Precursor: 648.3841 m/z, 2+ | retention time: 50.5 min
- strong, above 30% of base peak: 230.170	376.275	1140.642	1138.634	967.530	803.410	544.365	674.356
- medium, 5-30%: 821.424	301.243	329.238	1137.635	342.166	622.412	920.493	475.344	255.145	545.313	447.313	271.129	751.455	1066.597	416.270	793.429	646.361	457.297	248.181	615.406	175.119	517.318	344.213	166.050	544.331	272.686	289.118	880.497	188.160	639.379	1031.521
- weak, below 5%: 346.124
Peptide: (tmt)-VSEEFVK(tmt)
ID confidence: 99%
Mods: a TMT 6/10/11-plex tag on the N-terminus and a TMT 6/10/11-plex tag on K7; Precursor error: -0.2 ppm; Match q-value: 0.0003; Protein: Cytochrome P450 6a2 (Cyp6a2, P33270)
Peak assignments:
intact tag	230.170
y(1)	376.275
y(6)	967.530
b(5)-H2O	803.410
b(4)	674.356
b(5)	821.424
a(1)	301.243
b(1)	329.238
y(3)	622.412
b(6)	920.493
y(2)	475.344
b(3)	545.313
y(4)	751.455
b(2)	416.270
a(5)	793.429
a(4)	646.361
a(3)	517.318
y(5)	880.497
prec-H2O++	639.379
internal SEE	346.124

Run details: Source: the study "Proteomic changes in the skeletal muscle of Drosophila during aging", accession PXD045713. Taxonomy: Drosophila melanogaster. The sample: run type: fraction series; strain: w1118; material: thorax (skeletal muscle), male; mixed conditions: age 1 week and 8 weeks; fraction: 14. The sample was digested using trypsin. Mass spectrometer: Orbitrap Fusion. Fragmentation method: HCD.